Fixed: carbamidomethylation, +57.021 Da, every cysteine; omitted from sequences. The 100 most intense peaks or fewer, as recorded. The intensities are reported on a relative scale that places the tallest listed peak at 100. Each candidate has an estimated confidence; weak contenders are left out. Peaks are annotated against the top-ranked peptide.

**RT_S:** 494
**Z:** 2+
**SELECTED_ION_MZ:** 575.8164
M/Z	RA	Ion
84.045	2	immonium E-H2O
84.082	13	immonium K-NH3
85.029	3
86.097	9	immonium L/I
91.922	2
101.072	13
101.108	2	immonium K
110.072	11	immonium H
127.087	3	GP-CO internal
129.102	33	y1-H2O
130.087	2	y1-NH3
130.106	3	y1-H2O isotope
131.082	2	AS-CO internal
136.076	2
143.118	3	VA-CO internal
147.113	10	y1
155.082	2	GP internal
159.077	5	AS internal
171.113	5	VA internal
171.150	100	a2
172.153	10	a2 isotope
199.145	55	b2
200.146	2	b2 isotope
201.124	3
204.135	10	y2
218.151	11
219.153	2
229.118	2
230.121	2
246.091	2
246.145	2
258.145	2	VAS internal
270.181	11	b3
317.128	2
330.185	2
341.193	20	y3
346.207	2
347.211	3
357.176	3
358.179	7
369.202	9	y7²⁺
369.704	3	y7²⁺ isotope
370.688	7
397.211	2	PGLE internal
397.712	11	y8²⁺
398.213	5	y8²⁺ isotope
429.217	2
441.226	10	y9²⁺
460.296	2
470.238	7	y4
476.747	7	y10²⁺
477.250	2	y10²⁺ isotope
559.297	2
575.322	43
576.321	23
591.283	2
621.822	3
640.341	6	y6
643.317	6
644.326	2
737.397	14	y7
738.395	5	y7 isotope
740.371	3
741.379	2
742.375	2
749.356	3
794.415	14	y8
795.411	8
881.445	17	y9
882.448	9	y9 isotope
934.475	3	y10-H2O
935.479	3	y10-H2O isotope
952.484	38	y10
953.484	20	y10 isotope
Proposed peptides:
1. VVASGPGLEHGK, confident, 99%
Molecular formula: C50H83N15O16 | Calculated monoisotopic mass: 1149.6142 Da | Share of listed intensity explained: 74% | Bond coverage: 9 of 11 | Organism: Mus musculus | Precursor neutral mass: 1149.618 Da

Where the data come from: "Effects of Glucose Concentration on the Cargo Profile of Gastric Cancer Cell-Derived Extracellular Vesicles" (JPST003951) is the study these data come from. The specimen is from Mus musculus. The study asks how glucose availability shapes the cargo of extracellular vesicles released by gastric cancer cells. GAN-KP mouse gastric cancer cells were cultured in normal glucose, high glucose or long-term high glucose (a model of chronic diabetes), and EVs from the conditioned media were profiled by proteomics and transcriptomics. EVs isolated from conditioned media of GAN-KP cells; proteins analysed by LC-MS/MS on a Q Exactive and searched against SwissProt Mus musculus. The digest was prepared with trypsin. MS/MS acquired on Q Exactive.